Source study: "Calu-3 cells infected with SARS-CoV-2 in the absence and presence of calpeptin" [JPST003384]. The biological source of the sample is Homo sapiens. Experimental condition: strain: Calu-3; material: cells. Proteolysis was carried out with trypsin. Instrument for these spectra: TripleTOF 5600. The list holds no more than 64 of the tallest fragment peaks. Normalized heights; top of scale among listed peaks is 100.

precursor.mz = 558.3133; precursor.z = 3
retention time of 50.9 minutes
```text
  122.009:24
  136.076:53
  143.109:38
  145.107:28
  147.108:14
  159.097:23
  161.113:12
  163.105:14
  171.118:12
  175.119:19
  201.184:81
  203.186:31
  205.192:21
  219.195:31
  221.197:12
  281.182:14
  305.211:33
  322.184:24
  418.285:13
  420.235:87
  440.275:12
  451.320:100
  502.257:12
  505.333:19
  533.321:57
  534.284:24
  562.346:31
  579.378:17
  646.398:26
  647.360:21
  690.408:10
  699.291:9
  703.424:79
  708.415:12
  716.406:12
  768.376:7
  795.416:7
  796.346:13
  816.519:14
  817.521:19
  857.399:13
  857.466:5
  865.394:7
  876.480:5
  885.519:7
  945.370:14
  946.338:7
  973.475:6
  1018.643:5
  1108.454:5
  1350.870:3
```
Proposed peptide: (itraq8)-DLLGLC(mmts)EQK(itraq8)
Reliability: 99%
Close rivals: nothing close
Formula: C58[13C]14H125N17[15N]2O21S2 | Explained intensity: 43% | Bonds covered: 8 of 8 | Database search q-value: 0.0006 | Observed mass: 1671.918 Da | Stretches of unproven order: none
Peak annotations: {"cleaved tag": 305.211, "b1": 420.235, "y1": 451.320, "a2": 505.333, "b2": 533.321, "y2-NH3": 562.346, "y2": 579.378, "b3": 646.398, "y3-H2O": 690.408, "b4": 703.424, "y3": 708.415, "b5": 816.519, "y4": 857.399}